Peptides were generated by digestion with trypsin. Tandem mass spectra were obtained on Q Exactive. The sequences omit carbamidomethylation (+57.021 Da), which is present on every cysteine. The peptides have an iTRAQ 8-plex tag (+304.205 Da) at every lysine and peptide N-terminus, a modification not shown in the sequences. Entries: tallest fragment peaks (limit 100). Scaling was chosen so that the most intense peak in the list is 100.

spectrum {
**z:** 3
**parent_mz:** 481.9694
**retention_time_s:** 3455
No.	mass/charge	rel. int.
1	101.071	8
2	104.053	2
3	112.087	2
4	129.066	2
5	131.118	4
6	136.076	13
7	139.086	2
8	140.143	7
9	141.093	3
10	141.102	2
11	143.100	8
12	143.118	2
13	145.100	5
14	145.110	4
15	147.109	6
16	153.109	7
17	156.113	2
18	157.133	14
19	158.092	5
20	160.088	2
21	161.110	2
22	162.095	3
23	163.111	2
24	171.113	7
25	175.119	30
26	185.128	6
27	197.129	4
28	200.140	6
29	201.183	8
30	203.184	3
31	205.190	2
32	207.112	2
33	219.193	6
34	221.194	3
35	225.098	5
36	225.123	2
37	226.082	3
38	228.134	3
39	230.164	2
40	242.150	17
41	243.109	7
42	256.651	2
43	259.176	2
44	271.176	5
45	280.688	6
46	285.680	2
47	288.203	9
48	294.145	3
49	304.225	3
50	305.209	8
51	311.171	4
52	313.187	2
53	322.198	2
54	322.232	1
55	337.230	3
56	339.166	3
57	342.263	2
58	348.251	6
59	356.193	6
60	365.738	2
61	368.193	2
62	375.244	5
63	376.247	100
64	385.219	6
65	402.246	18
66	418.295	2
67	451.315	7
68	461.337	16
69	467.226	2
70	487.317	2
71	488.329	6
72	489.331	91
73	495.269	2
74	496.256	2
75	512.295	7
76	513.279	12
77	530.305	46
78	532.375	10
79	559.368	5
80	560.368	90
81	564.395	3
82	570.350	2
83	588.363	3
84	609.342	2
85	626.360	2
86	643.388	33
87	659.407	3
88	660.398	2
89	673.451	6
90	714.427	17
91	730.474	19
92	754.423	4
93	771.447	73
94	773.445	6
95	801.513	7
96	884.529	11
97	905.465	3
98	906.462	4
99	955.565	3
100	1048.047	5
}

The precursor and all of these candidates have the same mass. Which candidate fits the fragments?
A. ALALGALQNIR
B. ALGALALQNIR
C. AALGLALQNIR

Best fit: A
Compare the matched b and y ions: 16 for A, 12 for B and 12 for C.

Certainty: 99%
Ions assigned: y1+ 175.119 | y2+ 288.203 | y3+ 402.246 | y4+ 530.305 | y5+ 643.388 | y5++ 322.198 | y6+ 714.427 | y7+ 771.447 | y8+ 884.529 | y9+ 955.565 | b1+ 376.247 | b2+ 489.331 | b3+ 560.368 | b4+ 673.451 | b5+ 730.474 | b6+ 801.513 | y1-NH3+ 158.092 | y2-NH3+ 271.176 | y3-NH3+ 385.219 | y4-H2O+ 512.295 | y4-NH3+ 513.279 | y5-NH3+ 626.360 | y7-NH3+ 754.423 | a1+ 348.251 | a2+ 461.337 | a3+ 532.375 | int. GA 129.066 | int. LG-CO 143.118 | int. LA-CO 157.133 | int. LG 171.113 | int. LA 185.128 | int. NI-CO 200.140 | int. NI 228.134 | int. LQ 242.150 | int. QN 243.109 | int. ALQ 313.187 | int. LQN 356.193 | immonium Q 101.071 | immonium R-NH3 112.087